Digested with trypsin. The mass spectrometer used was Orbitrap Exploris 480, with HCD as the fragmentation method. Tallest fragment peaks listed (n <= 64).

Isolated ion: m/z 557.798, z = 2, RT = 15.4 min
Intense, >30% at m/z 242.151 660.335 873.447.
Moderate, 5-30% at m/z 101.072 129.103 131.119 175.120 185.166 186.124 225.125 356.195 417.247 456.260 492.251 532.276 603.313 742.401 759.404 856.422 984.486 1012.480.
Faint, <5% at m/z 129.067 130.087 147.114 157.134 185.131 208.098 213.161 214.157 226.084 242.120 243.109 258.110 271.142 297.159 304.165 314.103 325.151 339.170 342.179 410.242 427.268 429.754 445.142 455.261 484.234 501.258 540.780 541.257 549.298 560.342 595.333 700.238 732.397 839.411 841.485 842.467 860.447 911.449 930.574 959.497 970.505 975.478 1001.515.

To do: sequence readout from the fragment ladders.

In neutral form, the 2+ precursor at m/z 557.798 has a mass of 1113.581 Da.

y series | from C-terminus | start H2O + H+ (19.018):
y1 175.120: +156.102 = R
y2 304.165: +129.045 = E
y3 417.247: +113.082 = L/I
y4 532.276: +115.029 = D
y5 603.313: +71.037 = A
y6 660.335: +57.022 = G
y7 759.404: +99.069 = V
y8 873.447: +114.043 = N
y9 1001.515: +128.068 = Q
What is left from the last y ion to MH+: 113.07 = L/I

b ladder, starting at 1.007 for a proton, read from the N-terminus:
b2 242.151: +241.144 = a gap that could be L/I + Q
b3 356.195: +114.044 = N
b4 455.261: +99.066 = V

The peptide in the match is LQNVGADIER, at 1113.578 Da by calculation. These steps cannot tell L from I.

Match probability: 0.99
Marked peaks: 101.07 (imm. Q), 129.07 (internal-GA), 175.12 (y_1), 214.16 (a_2), 225.13 (b_2-NH3), 242.15 (b_2), 243.11 (internal-QN), 271.14 (internal-NVG), 304.17 (y_2), 339.17 (b_3-NH3), 342.18 (internal-QNV), 356.20 (b_3), 417.25 (y_3), 427.27 (a_4), 455.26 (b_4), 492.25 (y_9-H2O^2+), 501.26 (y_9^2+), 532.28 (y_4), 603.31 (y_5), 660.34 (y_6), 759.40 (y_7), 856.42 (y_8-NH3), 873.45 (y_8), 984.49 (y_9-NH3), 1001.52 (y_9)